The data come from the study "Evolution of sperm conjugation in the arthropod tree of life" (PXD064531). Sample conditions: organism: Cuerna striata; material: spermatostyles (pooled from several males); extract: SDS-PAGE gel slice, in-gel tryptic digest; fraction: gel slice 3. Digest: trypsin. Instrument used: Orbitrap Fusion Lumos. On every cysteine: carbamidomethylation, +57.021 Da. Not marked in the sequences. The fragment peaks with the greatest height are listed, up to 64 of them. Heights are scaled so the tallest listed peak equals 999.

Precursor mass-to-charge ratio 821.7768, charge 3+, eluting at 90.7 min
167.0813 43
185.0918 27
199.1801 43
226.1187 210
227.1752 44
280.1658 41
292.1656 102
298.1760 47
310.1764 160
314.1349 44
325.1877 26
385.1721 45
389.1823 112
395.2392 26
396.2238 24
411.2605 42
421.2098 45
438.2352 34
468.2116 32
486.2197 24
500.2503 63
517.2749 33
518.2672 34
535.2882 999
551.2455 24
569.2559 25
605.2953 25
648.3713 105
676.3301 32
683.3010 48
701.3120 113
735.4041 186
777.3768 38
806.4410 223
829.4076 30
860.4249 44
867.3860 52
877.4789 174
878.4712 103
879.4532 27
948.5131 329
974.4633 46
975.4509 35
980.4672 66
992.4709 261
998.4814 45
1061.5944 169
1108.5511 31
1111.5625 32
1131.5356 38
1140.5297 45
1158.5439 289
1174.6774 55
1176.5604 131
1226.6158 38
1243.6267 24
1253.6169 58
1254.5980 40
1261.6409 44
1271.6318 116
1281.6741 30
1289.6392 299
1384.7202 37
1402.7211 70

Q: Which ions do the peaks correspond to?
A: 310.18 y2 +YK; 438.24 y3 +Q; 535.29 y4 +P; 648.37 y5 +L; 735.40 y6 +S; 806.44 y7 +A; 877.48 y8 +A; 948.51 y9 +A; 1061.59 y10 +L; 1174.68 y11 +I; 292.17 b2 +YK; 605.30 b5 +PTD; 676.33 b6 +A; 777.38 b7 +T; 992.47 b9 +TN; 1176.56 b11 +PS; 1289.64 b12 +L; 1402.72 b13 +I; 421.21 y3-17; 517.27 y4-18; 974.46 b9-18; 975.45 b9-17; 1158.54 b11-18; 1271.63 b12-18; 1384.72 b13-18; 1261.64 a12; 167.08 internal PS-18; 185.09 internal PS; 199.18 internal LI-28; 226.12 internal PQ; 227.18 internal LI; 280.17 internal PSL-18; 298.18 internal PSL; 314.13 internal PTD; 385.17 internal PTDA; 389.18 internal PQY; 411.26 internal PSLI; 486.22 internal PTDAT

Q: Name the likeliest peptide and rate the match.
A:
1. YKPTDATTNPSLILAAASLPQYK 99%

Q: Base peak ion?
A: At m/z 535.2882 the ion is y4, which denotes the last 4 residues (PQYK), charge 1+.